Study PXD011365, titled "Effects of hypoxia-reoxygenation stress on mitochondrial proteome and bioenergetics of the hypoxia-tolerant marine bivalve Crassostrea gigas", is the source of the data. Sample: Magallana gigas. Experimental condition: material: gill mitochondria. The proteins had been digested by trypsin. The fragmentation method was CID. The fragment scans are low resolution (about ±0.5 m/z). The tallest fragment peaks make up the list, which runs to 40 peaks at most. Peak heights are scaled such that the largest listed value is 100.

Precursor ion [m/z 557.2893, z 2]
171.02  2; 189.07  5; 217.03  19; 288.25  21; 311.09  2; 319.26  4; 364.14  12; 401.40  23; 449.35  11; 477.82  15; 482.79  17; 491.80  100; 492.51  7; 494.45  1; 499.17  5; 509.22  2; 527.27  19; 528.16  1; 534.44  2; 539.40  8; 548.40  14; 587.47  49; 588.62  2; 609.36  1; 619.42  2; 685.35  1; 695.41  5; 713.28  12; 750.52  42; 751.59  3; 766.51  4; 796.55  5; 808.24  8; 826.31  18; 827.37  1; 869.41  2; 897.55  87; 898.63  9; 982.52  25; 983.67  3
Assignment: SEFYWLRL - secure
Monoisotopic mass: 1112.5655 Da
Precursor error: -1.3 ppm
Share of listed intensity explained: 87%
Bonds covered: 6 of 7
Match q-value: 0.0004
Observed mass: 1112.564 Da
Ions assigned: 189.07 (a2); 217.03 (b2); 288.25 (y2); 364.14 (b3); 401.40 (y3); 449.35 (y6 2+); 491.80 (b7 2+); 499.17 (a4); 509.22 (b4-H2O); 527.27 (b4); 528.16 (b4 isotope); 548.40 (precursor-H2O 2+); 587.47 (y4); 588.62 (y4 isotope); 695.41 (b5-H2O); 713.28 (b5); 750.52 (y5); 751.59 (y5 isotope); 808.24 (b6-H2O); 826.31 (b6); 827.37 (b6 isotope); 897.55 (y6); 898.63 (y6 isotope); 982.52 (b7); 983.67 (b7 isotope)